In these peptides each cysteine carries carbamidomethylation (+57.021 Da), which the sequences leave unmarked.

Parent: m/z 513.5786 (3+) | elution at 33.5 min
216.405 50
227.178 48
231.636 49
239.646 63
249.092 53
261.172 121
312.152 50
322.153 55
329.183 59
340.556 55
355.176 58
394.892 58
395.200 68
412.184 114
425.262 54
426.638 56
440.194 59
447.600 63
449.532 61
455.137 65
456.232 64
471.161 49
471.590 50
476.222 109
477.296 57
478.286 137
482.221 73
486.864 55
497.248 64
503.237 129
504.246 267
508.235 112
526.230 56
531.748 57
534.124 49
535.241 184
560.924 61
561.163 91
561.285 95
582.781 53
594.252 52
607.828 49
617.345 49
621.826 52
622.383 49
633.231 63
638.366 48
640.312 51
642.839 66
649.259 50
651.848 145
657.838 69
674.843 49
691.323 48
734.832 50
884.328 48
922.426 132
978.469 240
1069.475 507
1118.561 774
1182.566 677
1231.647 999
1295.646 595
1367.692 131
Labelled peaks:
| m/z | ion |
|---|---|
| 478.286 | y3 |
| 239.646 | y3^2 |
| 412.184 | y6^2 |
| 922.426 | y7 |
| 1069.475 | y8 |
| 535.241 | y8^2 |
| 1182.566 | y9 |
| 1295.646 | y10 |
| 456.232 | y11^3 |
| 691.323 | y5-NH3 |
| 503.237 | y8-CH4SO^2 |
| 526.230 | y8-H2O^2 |
| 1118.561 | y9-CH4SO |
| 582.781 | y9-H2O^2 |
| 1231.647 | y10-CH4SO |
| 674.843 | y11-H2O^2 |
Best candidate: DGALIM[Oxidation]VDDDRFR
How sure: 99%
Not ruled out: none close
Formula: C64H103N19O23S | Calculated mass: 1537.7195 Da | Intensity explained: 57% | Cleavages seen: 7 of 12 | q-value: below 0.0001 | Protein match: Sulfate adenylyltransferase subunit 2 (cysD, Q9A881) | Location: 229-241 | Species: Caulobacter vibrioides | Measured neutral mass: 1537.714 Da

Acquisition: Sampled organism(s): Caulobacter vibrioides NA1000. Sample conditions: strain: NA1000; material: whole cells. Proteins were proteolysed with trypsin. Instrument = timsTOF Pro.